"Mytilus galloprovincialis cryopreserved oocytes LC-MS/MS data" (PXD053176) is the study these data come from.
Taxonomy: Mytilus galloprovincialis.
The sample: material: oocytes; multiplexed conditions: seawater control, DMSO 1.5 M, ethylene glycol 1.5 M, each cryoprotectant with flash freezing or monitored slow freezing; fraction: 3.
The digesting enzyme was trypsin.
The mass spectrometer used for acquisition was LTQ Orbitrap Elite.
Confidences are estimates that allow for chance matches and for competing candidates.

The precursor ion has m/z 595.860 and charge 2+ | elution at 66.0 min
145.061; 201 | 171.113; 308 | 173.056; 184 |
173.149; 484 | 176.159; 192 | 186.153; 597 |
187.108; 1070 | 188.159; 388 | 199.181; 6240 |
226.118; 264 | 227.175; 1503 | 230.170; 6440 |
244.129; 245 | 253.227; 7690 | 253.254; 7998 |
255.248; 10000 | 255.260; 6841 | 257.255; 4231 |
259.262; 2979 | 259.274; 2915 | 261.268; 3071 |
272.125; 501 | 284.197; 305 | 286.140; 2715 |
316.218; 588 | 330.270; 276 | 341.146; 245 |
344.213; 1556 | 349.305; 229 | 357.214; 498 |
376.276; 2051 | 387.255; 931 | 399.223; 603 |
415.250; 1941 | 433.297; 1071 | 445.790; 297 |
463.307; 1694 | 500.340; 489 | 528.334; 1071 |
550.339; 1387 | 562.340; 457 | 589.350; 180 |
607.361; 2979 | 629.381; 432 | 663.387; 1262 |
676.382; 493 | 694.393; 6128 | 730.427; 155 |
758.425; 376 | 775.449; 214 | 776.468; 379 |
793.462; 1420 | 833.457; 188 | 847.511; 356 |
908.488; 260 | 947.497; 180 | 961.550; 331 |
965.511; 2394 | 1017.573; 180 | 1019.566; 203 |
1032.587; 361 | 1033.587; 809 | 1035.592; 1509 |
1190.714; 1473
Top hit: (+229.16)-NAITEGK(+229.16) (0.90)
Modified residues: a TMT 6/10/11-plex tag on the N-terminus and a TMT 6/10/11-plex tag on K7
Bonds covered: 6 of 6
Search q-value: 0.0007
Observed mass: 1189.705 Da
Ion assignments: y1 +K(+229.16) at 376.276, y2 +G at 433.297, y3 +E at 562.340, y4 +T at 663.387, y5 +I at 776.468, y6 +A at 847.511, b1 +(+229.16)-N at 344.213, b2 +A at 415.250, b3 +I at 528.334, b4 +T at 629.381, b5 +E at 758.425, a1 at 316.218, a2 at 387.255, a3 at 500.340, a5 at 730.427, prec at 1190.714, cleaved tag at 230.170